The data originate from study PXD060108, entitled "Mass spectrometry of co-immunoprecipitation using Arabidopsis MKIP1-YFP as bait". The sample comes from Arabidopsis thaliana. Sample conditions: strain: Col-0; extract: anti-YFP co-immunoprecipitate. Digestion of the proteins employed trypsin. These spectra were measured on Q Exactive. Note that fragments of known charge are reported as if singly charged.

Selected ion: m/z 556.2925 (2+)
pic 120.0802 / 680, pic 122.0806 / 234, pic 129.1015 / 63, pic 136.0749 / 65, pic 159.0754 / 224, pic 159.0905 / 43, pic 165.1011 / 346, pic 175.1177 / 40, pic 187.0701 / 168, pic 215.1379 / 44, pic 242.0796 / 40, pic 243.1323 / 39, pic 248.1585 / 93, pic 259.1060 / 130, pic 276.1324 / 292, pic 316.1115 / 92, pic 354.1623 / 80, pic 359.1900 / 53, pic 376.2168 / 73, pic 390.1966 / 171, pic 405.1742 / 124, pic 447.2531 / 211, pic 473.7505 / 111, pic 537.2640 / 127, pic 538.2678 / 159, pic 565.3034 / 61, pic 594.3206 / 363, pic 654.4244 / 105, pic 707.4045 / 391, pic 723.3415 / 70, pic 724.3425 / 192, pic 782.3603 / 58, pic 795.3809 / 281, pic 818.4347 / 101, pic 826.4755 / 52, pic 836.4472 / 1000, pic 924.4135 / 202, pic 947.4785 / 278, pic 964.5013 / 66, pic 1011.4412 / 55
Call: FQELFAQTK
Probability correct: 99%
Molecular formula: C52H78N12O15
Monoisotopic mass: 1110.5710 Da
Mass error: -0.5 ppm
Explained intensity: 61%
Cleavages seen: 7 of 8
Neutral mass: 1110.570 Da
Residues whose order the peaks leave open: T8-K9
Peaks accounted for:
| m/z | ion |
|---|---|
| 836.45 | y7 |
| 120.08 | F immonium |
| 707.40 | y6 |
| 594.32 | y5 |
| 276.13 | b2 |
| 947.48 | y8-NH3 |
| 447.25 | y4 |
| 390.20 | internal ELF |
| 259.11 | b2-NH3 |
| 405.17 | b3 |
| 473.75 | y8-H2O(2+) |
| 818.43 | y7-H2O |
| 248.16 | y2 |
| 376.22 | y3 |
| 964.50 | y8 |
| 129.10 | y1-H2O |
| 359.19 | y3-NH3 |
| 215.14 | internal EL-CO |
| 243.13 | internal EL |